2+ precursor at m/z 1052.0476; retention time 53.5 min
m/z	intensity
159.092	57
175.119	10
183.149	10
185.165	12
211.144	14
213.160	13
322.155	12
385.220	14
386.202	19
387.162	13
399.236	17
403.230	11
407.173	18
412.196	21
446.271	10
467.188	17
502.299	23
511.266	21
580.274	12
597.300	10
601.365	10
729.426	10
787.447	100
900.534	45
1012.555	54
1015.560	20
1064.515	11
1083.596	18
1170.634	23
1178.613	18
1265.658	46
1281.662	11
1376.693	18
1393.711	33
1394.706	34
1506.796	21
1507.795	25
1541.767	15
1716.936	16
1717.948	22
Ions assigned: 159.09 is immonium W | 185.17 is a2+ | 213.16 is b2+ | 385.22 is y3-H2O+ | 386.20 is y3-NH3+ | 399.24 is b3+ | 403.23 is y3+ | 407.17 is internal WYG | 412.20 is internal PWQ | 502.30 is y4+ | 511.27 is internal PWQV | 601.37 is y5+ | 729.43 is y6+ | 1012.56 is y8+ | 1083.60 is y9+ | 1170.63 is y10+ | 1281.66 is y11-NH3+ | 1541.77 is y13+
Candidate peptides:
- VIWYGWQSAPWQVVQQK, probability 99%
Formula: C102H143N25O24 | Calculated monoisotopic mass: 2102.0738 Da | Precursor mass error: +3.3 ppm | Explained intensity: 42% | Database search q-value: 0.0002 | Observed mass: 2102.081 Da

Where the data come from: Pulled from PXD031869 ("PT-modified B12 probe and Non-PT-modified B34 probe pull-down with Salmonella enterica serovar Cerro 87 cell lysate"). Species of origin: Salmonella enterica subsp. enterica serovar Cerro. Recorded for this sample: strain: Cerro 87; material: cell lysate pull-down; medium: LB; treatment: PT-modified DNA probe B12 pull-down. Enzymatic digestion was performed using trypsin. The peptides were measured on Q Exactive.